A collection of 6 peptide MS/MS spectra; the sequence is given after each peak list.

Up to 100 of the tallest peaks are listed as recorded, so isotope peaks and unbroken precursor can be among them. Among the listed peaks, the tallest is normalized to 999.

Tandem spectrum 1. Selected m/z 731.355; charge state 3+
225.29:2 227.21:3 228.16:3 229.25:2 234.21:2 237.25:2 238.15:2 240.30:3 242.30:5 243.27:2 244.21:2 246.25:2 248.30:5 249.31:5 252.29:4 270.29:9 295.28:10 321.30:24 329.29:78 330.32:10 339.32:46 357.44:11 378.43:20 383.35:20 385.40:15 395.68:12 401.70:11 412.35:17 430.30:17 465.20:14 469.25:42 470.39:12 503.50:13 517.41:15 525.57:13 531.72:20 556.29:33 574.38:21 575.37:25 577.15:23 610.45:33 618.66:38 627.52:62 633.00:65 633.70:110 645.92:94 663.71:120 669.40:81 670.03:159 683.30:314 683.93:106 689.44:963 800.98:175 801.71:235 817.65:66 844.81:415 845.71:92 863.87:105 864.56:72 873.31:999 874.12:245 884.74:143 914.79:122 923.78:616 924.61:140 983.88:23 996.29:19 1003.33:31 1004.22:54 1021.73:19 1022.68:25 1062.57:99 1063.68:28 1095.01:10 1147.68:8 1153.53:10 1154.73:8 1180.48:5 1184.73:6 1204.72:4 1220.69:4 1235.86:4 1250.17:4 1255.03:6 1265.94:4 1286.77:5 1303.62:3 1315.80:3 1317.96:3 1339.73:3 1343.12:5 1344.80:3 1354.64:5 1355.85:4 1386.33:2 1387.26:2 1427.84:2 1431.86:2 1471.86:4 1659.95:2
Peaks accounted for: b6-H2O 574.38; y10++ 633.70; y17-H2O+++ or y17-NH3+++ 663.71; y17+++ 669.40; y13++ 800.98; y14++ 844.81; y15-H2O++ 863.87; y15++ 873.31; y16-H2O++ or y16-NH3++ 914.79; y16++ 923.78
Proposed peptide: EGC(+57.02)TGSFTSIMGYLYHIKK
Estimated confidence: confident
Monoisotopic mass: 2191.0442 Da
Intensity explained: 42%
Neutral mass: 2191.043 Da
Residues the ladder does not order: E1-G2, F7-S9, I10-K19

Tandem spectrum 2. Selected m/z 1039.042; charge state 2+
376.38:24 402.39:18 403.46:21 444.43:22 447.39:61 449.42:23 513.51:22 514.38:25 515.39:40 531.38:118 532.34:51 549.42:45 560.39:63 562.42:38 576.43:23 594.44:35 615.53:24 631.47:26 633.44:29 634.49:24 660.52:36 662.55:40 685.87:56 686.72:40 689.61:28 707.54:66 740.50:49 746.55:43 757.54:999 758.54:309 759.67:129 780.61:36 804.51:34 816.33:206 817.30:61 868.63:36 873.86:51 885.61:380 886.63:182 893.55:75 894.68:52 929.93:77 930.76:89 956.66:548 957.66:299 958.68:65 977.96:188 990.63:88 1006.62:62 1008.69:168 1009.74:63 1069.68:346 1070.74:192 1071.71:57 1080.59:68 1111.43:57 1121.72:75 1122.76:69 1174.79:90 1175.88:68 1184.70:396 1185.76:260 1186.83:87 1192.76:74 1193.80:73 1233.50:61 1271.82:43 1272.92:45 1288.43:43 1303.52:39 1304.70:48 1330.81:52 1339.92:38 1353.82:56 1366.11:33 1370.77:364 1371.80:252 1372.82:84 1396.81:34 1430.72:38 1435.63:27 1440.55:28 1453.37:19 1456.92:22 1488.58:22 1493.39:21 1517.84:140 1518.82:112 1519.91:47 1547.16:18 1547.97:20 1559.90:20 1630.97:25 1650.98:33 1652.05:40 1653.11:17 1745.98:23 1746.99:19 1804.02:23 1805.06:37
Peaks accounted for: y3 403.46; b4 447.39; y4-NH3 514.38; y4 531.38; b5 560.39; y5 660.52; b6 707.54; y6-NH3 740.50; y6 757.54; y6 isotope 758.54; y13++ 816.33; y7-NH3 868.63; y7 885.61; y7 isotope 886.63; b7 893.55; b7 isotope 894.68; y8 956.66; y8 isotope 957.66; b8-H2O 990.63; b8 1008.69; b8 isotope 1009.74; y9 1069.68; y9 isotope 1070.74; b9 1121.72; b10-H2O 1174.79; b10-H2O isotope 1175.88; y10 1184.70; y10 isotope 1185.76; b10 1192.76; y11-NH3 1353.82; y11 1370.77; y11 isotope 1371.80; y12 1517.84; y12 isotope 1518.82; y13 1630.97; y14 1745.98; y14 isotope 1746.99; b15 1804.02
Proposed peptide: AFLDLFWDIAKPEQEVR
Estimated confidence: confident
Monoisotopic mass: 2076.0680 Da
Intensity explained: 70%
Neutral mass: 2076.069 Da
Residues the ladder does not order: A1-L3, V16-R17

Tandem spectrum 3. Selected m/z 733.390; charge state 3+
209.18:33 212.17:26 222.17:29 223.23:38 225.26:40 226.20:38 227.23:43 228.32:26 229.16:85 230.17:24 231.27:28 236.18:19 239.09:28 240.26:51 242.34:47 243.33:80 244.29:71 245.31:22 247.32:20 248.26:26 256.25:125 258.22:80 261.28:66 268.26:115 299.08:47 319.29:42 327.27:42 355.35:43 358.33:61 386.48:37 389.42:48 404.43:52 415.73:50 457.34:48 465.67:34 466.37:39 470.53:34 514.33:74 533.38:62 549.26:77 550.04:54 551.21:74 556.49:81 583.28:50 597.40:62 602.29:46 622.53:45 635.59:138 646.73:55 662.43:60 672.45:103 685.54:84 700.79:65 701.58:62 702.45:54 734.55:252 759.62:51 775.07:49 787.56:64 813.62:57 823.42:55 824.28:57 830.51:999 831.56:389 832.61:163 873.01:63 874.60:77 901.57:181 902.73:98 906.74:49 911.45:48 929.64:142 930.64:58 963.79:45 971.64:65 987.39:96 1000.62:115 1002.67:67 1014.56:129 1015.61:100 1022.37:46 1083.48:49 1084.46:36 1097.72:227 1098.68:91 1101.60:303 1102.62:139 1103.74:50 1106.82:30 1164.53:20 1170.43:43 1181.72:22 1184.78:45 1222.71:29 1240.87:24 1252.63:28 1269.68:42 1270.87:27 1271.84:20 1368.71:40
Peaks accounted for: y2-H2O 258.22; y3 404.43; y4 533.38; b13++ 635.59; y7 830.51; y7 isotope 831.56; b9 901.57; b9 isotope 902.73; y8 929.64; y8 isotope 930.64; y9 1000.62; b10 1014.56; b10 isotope 1015.61; y10 1097.72; y10 isotope 1098.68; b11 1101.60; b11 isotope 1102.62; y11 1184.78; b13 1269.68; b13 isotope 1270.87; b14 1368.71
Proposed peptide: GGLDKSDLDLSPAVPSLEKEK
Estimated confidence: confident
Monoisotopic mass: 2197.1478 Da
Intensity explained: 45%
Neutral mass: 2197.148 Da
Residues the ladder does not order: G1-D9, P15-L17, K19-K21

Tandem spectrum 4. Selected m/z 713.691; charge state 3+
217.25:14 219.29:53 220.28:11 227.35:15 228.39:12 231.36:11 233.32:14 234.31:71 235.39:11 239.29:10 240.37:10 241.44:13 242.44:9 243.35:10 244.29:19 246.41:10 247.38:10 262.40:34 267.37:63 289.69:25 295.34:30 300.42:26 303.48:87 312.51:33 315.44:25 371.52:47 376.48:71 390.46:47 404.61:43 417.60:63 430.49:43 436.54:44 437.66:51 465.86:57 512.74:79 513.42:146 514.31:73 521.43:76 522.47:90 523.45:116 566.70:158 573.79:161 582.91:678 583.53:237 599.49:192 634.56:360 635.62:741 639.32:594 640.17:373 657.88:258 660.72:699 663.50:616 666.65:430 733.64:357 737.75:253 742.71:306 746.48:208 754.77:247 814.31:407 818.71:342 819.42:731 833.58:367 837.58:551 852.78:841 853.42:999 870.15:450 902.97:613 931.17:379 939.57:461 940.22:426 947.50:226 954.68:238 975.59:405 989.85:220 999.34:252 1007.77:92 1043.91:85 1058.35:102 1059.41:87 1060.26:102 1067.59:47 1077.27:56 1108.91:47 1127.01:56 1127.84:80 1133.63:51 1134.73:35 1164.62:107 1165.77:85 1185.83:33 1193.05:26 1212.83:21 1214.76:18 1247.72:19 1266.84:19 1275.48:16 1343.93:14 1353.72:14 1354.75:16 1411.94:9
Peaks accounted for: y4++ 262.40; b5 513.42; y4 523.45; y10-H2O++ 573.79; y10++ 582.91; y11++ 639.32; y13++ 814.31; y7 853.42; a8 947.50; y8 954.68; b8 975.59; y16++ 999.34; y9 1067.59; y10 1164.62; y10 isotope 1165.77; b10 1185.83
Proposed peptide: AAPC(+57.02)IYWLPLTDSQFTQK
Estimated confidence: confident
Monoisotopic mass: 2138.0507 Da
Intensity explained: 26%
Neutral mass: 2138.051 Da
Residues the ladder does not order: P3-I5, Y6-W7, D12-Q14, F15-K18

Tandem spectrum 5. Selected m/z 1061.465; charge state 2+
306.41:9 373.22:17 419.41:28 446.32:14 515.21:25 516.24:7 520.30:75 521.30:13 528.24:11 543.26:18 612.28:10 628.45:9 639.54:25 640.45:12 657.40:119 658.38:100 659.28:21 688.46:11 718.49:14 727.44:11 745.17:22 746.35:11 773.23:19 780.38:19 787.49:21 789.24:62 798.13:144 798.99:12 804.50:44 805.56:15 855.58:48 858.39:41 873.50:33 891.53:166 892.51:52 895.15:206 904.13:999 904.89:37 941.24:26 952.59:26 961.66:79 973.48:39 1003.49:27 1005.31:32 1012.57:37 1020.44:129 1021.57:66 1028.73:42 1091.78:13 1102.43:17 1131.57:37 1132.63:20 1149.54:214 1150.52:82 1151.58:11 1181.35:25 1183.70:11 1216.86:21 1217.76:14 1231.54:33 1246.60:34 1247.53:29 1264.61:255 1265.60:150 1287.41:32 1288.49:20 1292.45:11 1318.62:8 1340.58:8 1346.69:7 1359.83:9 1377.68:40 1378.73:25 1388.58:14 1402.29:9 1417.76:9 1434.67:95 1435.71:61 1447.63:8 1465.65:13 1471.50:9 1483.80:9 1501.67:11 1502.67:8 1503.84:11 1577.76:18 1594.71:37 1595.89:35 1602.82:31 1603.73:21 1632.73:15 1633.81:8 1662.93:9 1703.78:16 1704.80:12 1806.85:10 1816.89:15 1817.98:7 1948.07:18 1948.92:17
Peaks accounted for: y3 419.41; y4 520.30; y4 isotope 521.30; y5 657.40; b7 745.17; b7 isotope 746.35; y6-NH3 787.49; y13++ 798.13; y6 804.50; y6 isotope 805.56; y14++ 855.58; b8 858.39; y7-H2O 873.50; y7 891.53; y7 isotope 892.51; y15-H2O++ 895.15; y15++ 904.13; y16-H2O++ 952.59; y16++ 961.66; b9 973.48; y8-NH3 1003.49; y8 1020.44; y8 isotope 1021.57; b10 1102.43; y9-H2O 1131.57; y9 1149.54; y9 isotope 1150.52; b11 1231.54; y10-H2O 1246.60; y10 1264.61; y10 isotope 1265.60; y11 1377.68; y11 isotope 1378.73; y12 1434.67; y12 isotope 1435.71; b13 1465.65; y13 1594.71; y13 isotope 1595.89; b14 1602.82; b14 isotope 1603.73
Proposed peptide: LSDPDC(+57.02)GIDEESFHTIMR
Estimated confidence: confident
Monoisotopic mass: 2120.9143 Da
Intensity explained: 77%
Neutral mass: 2120.915 Da
Residues the ladder does not order: L1-S2, I16-R18

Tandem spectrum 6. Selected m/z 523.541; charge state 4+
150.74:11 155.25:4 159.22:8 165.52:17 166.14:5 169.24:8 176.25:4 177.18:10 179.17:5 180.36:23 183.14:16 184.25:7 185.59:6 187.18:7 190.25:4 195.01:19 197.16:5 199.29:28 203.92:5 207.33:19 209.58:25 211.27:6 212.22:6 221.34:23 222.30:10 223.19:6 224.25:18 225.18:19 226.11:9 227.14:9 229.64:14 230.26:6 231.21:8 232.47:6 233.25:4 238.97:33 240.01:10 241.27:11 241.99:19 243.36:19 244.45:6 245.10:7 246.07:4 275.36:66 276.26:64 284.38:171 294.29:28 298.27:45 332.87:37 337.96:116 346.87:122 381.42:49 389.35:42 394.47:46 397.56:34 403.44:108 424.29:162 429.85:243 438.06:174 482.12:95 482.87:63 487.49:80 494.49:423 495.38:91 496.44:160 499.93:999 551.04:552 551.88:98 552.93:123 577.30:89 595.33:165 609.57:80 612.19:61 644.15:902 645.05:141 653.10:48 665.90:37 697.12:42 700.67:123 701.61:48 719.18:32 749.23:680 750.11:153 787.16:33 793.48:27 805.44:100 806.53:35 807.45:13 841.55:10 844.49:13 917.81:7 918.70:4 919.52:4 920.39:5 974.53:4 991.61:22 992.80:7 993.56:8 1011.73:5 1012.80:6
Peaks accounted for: b5++ 298.27; y5++ or b6-H2O++ 337.96; b6++ 346.87; y6++ 381.42; b7++ 403.44; y10+++ 429.85; y7++ 438.06; b4 482.12; b8-H2O++ 487.49; y8++ 494.49; b8++ 496.44; y12+++ 499.93; y9++ 551.04; b9++ 552.93; b5-H2O 577.30; b5 595.33; b10++ 609.57; y15+++ 612.19; y10++ 644.15; b11++ 665.90; y11++ or b12-H2O++ 700.67; y12++ 749.23; b7 805.44; b7 isotope 806.53; b8 991.61; b8 isotope 992.80
Proposed peptide: C(+57.02)PHSIPLWLLLSRLEEK
Estimated confidence: confident
Monoisotopic mass: 2090.1347 Da
Intensity explained: 74%
Neutral mass: 2090.135 Da
Residues the ladder does not order: C1-P2, H3-S4, S12-K17

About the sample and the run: Species: Gallus gallus. The study uses SILAC-based quantitative proteomics to characterise the protein composition of the mitotic chromosome scaffold in chicken cells. Heavy-labelled (Arg10/Lys8) and light samples are mixed and measured together, so each run holds several conditions. SILAC labelling (Arg10, Lys8), chromosome scaffold isolation; LC-MS/MS on LTQ Orbitrap Velos with CID and ion trap MS2. Digest: trypsin. The experiment used LTQ Orbitrap Velos as its mass spectrometer. Fragment m/z values are accurate only to about 0.5.